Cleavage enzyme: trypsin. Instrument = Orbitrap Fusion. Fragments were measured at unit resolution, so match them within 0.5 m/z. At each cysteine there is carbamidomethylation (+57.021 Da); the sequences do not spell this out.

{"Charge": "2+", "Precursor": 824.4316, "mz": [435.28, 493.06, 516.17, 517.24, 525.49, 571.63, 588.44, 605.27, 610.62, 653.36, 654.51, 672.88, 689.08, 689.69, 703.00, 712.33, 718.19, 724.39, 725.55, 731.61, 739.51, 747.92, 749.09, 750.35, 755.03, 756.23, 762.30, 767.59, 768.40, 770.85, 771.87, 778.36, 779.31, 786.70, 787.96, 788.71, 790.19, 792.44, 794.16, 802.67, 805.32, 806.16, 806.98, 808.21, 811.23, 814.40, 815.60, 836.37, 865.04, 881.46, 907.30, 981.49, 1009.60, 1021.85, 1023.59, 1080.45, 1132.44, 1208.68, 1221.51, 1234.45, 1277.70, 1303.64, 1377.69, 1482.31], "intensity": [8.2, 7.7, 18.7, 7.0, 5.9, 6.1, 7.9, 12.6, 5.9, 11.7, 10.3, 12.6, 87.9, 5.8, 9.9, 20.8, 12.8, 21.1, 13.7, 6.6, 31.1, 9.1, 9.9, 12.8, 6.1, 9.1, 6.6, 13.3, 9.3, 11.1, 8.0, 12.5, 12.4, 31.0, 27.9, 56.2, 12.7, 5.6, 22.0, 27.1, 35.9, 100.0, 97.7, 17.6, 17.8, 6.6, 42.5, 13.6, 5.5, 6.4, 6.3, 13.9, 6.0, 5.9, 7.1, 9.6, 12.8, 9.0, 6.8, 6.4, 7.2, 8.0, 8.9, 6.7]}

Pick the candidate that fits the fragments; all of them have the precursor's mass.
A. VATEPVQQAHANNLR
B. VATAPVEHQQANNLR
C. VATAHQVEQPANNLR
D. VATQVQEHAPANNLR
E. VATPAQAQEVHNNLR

Chosen: E (VATPAQAQEVHNNLR).

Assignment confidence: 0.99
Ion assignments: y12++ at 689.08; precursor-H2O++ at 815.60; y13++ at 739.51; y4 at 516.17; b8-NH3 at 750.35; b11 at 1132.44; y5 at 653.36; y9 at 1080.45; y10 at 1208.68; y4 M+1 at 517.24; y7 at 881.46; y8 at 1009.60